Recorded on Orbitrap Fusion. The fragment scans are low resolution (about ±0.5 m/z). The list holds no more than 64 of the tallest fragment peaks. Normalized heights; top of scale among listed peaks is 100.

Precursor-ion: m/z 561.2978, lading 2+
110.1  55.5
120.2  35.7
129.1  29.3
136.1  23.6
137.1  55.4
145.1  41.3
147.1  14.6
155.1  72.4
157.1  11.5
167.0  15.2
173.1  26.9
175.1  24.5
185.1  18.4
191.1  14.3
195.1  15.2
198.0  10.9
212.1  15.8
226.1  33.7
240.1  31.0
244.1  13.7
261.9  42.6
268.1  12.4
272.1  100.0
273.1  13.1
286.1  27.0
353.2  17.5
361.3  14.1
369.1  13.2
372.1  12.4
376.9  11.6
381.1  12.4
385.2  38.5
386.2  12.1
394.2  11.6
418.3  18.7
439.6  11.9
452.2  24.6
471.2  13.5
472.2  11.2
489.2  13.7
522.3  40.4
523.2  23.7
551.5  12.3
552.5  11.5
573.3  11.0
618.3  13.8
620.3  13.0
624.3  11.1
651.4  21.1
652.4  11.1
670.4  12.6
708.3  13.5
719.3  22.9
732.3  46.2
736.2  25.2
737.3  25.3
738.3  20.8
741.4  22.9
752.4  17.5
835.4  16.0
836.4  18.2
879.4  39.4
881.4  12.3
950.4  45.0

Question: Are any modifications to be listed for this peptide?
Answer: Reportable modification: yes; a heavy SILAC label on K11.

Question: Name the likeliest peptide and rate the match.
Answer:
  ADGHAATLVMK[+8.0142], probability 99%

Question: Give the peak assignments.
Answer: 110.1 Imm-H; 137.1 y1-H2O; 155.1 y1; 226.1 b3-H2O; 244.1 b3; 268.1 y2-H2O; 286.1 y2; 353.2 a4; 381.1 b4; 385.2 y3; 386.2 y3 M+1; 452.2 b5; 624.3 b7; 670.4 y6; 719.3 b8-H2O; 737.3 b8; 741.4 y7; 836.4 b9

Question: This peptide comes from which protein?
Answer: Conserved oligomeric Golgi complex subunit 7 (COG7, P83436), residues 33 to 43.

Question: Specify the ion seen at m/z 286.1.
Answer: The ion y2 gives the peak at m/z 286.1; it corresponds to the last 2 residues (MK), charge 1+.

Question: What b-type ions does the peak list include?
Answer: b3, b4, b5, b7, b8 and b9.

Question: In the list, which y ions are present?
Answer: y1, y2, y3, y6 and y7.